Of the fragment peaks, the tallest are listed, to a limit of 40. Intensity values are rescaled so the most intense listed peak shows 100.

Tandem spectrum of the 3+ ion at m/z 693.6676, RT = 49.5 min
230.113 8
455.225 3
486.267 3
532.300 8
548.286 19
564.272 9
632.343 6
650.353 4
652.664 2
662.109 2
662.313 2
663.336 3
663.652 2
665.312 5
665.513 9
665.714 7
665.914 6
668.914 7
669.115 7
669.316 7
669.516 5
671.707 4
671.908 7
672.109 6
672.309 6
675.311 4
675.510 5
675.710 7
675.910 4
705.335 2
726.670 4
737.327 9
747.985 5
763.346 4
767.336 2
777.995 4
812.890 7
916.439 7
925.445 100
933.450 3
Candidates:
* VRTEPGIGPEGNMGTGAPQPN (confidence 0.60)
* something else (confidence 0.40)
Matched peaks:
b19^2+	925.445
y2	230.113
b17^2+	812.890
b19-18^2+	916.439
y4	455.225
b4	486.267

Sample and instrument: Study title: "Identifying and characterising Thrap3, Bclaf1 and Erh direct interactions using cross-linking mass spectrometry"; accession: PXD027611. Sample origin: Mus musculus. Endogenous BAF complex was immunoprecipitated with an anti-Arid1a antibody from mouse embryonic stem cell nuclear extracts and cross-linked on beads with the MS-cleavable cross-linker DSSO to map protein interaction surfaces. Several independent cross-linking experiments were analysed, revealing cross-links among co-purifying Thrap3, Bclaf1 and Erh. Experimental condition: strain: mouse embryonic stem cells; material: nuclear extract; treatment: DSSO cross-linking; extract: anti-ARID1A immunoprecipitation, high-pH reversed-phase fractionated. Digestion protease: trypsin. Mass spectrometer Orbitrap Fusion Lumos, fragmentation CID.